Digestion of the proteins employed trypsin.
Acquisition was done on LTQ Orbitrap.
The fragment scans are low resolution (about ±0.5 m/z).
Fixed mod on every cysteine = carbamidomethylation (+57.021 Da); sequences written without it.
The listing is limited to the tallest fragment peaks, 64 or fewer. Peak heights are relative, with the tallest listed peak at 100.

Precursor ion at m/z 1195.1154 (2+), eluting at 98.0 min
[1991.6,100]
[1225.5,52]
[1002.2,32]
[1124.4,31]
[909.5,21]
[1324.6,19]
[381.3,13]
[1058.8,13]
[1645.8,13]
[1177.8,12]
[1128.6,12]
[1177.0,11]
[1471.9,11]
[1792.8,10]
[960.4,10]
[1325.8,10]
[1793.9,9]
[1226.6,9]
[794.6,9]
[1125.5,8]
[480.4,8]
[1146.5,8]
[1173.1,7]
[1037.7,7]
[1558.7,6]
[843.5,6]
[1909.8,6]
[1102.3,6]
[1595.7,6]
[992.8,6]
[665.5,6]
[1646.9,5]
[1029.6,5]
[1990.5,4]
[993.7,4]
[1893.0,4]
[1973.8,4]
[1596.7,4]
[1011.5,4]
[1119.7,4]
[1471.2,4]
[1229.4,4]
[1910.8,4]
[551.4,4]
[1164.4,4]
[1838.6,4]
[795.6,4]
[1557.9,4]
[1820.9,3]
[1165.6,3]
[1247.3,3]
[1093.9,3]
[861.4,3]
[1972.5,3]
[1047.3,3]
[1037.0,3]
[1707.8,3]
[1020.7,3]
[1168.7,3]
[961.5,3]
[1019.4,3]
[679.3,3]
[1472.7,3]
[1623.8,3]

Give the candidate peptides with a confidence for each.
SVSLPIFSSFVTSQDENAVSLR(+6.02)
Posterior probability: 99%

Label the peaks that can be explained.
381.3: y3 | 480.4: y4 | 551.4: y5 | 665.5: y6 | 794.6: y7 | 909.5: y8 | 1124.4: y10 | 1225.5: y11 | 1324.6: y12 | 1471.9: y13 | 1558.7: y14 | 1645.8: y15 | 1792.8: y16 | 1002.2: y18^2 | 1058.8: y19^2 | 1102.3: y20^2 | 1595.7: b15 | 1909.8: b18 | 1019.4: y9-18 | 1020.7: y9-17 | 1146.5: b11-18 | 1707.8: b16-17 | 1820.9: b17-18 | 1893.0: b18-17 | 795.6: y7 13C | 1125.5: y10 13C | 1226.6: y11 13C | 1325.8: y12 13C | 1596.7: b15 13C | 1646.9: y15 13C | 1793.9: y16 13C | 1910.8: b18 13C

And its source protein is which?
Ribosomal L1 domain-containing protein 1 (Rsl1d1, Q8BVY0), residues 257 to 278.

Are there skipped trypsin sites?
No missed sites.